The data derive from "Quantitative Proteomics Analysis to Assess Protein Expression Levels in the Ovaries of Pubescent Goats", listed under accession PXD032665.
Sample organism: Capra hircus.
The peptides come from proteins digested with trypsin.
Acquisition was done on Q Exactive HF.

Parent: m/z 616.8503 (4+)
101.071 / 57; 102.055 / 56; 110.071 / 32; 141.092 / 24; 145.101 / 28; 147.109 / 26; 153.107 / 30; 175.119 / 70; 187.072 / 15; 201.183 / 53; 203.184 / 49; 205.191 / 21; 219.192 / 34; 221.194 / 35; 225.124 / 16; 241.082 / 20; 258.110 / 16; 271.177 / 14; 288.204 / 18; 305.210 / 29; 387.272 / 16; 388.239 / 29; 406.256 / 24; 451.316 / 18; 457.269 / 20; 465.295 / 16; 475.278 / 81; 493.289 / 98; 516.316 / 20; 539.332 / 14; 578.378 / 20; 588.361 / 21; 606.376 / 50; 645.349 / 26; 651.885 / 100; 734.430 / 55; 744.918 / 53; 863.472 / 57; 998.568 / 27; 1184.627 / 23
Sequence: (+304.21)-TSLQELGEPQK(+304.21)EEVLR (99%)
Mods: an iTRAQ 8-plex tag on the N-terminus and an iTRAQ 8-plex tag on K11; Molecular formula: C93[13C]14H182N28[15N]2O35; Mass error: -3.0 ppm; Observed mass: 2463.372 Da
Ion assignments:
101.071 / 57 [immonium Q]; 102.055 / 56 [immonium E]; 110.071 / 32 [unknown]; 141.092 / 24 [unknown]; 145.101 / 28 [unknown]; 147.109 / 26 [unknown]; 153.107 / 30 [unknown]; 175.119 / 70 [y1]; 187.072 / 15 [int. GE]; 201.183 / 53 [unknown]; 203.184 / 49 [unknown]; 205.191 / 21 [unknown]; 219.192 / 34 [unknown]; 221.194 / 35 [unknown]; 225.124 / 16 [unknown]; 241.082 / 20 [unknown]; 258.110 / 16 [int. QE]; 271.177 / 14 [y2-NH3]; 288.204 / 18 [y2]; 305.210 / 29 [whole tag]; 387.272 / 16 [y3]; 388.239 / 29 [unknown]; 406.256 / 24 [b1]; 451.316 / 18 [unknown]; 457.269 / 20 [unknown]; 465.295 / 16 [a2]; 475.278 / 81 [b2-H2O]; 493.289 / 98 [b2]; 516.316 / 20 [y4]; 539.332 / 14 [y6²⁺]; 578.378 / 20 [a3]; 588.361 / 21 [b3-H2O]; 606.376 / 50 [b3]; 645.349 / 26 [y5]; 651.885 / 100 [y8²⁺]; 734.430 / 55 [b4]; 744.918 / 53 [y10²⁺]; 863.472 / 57 [b5]; 998.568 / 27 [unknown]; 1184.627 / 23 [unknown]